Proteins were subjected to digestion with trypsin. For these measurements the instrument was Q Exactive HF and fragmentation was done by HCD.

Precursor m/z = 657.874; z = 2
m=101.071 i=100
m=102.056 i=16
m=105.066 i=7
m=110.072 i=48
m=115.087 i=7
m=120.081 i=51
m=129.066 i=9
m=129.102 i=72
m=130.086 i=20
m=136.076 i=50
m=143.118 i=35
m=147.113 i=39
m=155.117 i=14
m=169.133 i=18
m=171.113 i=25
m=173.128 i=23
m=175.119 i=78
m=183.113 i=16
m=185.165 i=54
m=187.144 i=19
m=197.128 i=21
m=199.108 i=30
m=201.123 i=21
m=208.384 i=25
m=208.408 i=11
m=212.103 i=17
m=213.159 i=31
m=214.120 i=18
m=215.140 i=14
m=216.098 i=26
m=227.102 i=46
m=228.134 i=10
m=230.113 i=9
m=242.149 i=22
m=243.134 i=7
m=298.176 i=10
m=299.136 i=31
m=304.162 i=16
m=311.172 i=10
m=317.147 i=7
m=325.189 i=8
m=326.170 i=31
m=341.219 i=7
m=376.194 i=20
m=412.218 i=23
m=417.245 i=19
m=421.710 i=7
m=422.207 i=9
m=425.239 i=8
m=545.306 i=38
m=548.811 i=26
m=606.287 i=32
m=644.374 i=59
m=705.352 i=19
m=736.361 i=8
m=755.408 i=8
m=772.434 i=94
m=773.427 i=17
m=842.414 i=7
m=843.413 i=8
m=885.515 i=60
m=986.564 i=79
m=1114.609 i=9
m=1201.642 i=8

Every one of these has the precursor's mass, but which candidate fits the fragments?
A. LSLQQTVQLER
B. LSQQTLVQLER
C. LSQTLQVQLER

C fits best. Per candidate, the matched b and y ions number 8 for A, 9 for B and 11 for C.

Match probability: 0.99
Assignments:
y1 +R: 175.119
y2 +E: 304.162
y3 +L: 417.245
y4 +Q: 545.306
y5 +V: 644.374
y6 +Q: 772.434
y7 +L: 885.515
y8 +T: 986.564
y9 +Q: 1114.609
y10 +S: 1201.642
b2 +LS: 201.123
y6-NH3: 755.408
y9-H2O^2: 548.811
b2-H2O: 183.113
b3-H2O: 311.172
b4-H2O: 412.218
a2: 173.128
SQT-H2O internal: 299.136
SQT internal: 317.147
LQV internal: 341.219
Imm-Q: 101.071
Imm-E: 102.056